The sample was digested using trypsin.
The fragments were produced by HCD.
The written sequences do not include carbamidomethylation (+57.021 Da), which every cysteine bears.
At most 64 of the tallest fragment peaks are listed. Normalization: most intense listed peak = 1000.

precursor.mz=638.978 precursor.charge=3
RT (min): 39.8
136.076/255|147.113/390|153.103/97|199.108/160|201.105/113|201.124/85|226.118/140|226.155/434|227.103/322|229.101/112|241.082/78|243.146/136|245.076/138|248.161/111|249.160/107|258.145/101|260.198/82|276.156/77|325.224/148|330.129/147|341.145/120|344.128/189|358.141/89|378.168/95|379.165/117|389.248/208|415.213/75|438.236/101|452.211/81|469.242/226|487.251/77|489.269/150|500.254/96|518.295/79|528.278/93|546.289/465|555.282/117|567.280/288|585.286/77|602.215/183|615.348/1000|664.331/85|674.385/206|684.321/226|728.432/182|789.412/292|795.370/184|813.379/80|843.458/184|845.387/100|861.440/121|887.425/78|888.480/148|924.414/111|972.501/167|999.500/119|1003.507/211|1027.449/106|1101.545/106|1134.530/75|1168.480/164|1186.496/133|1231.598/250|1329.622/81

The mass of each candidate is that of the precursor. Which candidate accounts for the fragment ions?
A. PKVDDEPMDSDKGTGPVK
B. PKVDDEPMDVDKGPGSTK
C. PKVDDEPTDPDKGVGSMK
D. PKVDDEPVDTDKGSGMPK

B; PKVDDEPMDVDKGPGSTK. Matches (b and y ions) = 11 for A, 15 for B, 8 for C and 8 for D.

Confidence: almost certain
Annotated peaks:
- y1, 147.113
- b2, 226.155
- y2, 248.161
- b3, 325.224
- int(VDD), 330.129
- int(PMD), 344.128
- int(EPM), 358.141
- y5, 489.269
- y6-H2O, 528.278
- y6, 546.289
- b5, 555.282
- y7, 674.385
- b6, 684.321
- y8, 789.412
- y16^2, 845.387
- y9, 888.480
- y10, 1003.507
- b9, 1027.449
- y12, 1231.598